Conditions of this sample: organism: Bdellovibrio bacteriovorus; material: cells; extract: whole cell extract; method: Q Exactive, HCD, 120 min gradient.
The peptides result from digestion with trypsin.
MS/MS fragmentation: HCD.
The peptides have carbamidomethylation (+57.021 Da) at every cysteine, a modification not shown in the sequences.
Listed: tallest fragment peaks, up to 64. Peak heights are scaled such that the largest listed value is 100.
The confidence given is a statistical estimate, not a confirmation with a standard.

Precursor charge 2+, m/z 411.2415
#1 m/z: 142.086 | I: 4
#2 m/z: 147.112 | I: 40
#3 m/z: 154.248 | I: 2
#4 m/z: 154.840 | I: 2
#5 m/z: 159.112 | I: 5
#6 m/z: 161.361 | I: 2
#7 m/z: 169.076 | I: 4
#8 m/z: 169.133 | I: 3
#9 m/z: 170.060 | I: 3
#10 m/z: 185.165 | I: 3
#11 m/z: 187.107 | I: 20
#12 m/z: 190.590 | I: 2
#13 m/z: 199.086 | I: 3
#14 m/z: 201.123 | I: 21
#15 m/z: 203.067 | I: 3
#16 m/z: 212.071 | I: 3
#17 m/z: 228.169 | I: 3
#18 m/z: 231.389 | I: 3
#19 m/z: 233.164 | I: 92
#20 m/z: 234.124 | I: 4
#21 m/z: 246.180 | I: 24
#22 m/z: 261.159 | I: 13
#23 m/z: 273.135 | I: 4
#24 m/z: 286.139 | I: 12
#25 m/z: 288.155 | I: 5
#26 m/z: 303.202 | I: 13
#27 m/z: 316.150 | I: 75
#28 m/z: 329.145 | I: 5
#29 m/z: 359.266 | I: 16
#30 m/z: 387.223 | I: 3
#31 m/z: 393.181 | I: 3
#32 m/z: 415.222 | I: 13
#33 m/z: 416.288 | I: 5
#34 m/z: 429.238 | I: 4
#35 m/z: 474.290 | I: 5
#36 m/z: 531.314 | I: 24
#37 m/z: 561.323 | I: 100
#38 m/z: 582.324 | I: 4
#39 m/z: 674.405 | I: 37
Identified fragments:
ion	m/z
y1	147.112
int. IS	201.123
int. SD	203.067
y2-H2O	228.169
a2	233.164
y2	246.180
b2	261.159
int. ISD	316.150
y3	359.266
y4	474.290
y5	561.323
y6	674.405
First choice: FISDLVK
Probability: 0.99
Precursor mass error: -1.2 ppm | Matched intensity: 73% | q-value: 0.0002 | Protein: histidine kinase (B9G79_02505, A0A1Z3ND34) | Position in protein: 300-306 | Protein's organism: Bdellovibrio bacteriovorus | Precursor neutral mass: 820.468 Da | Stretches of unproven order: none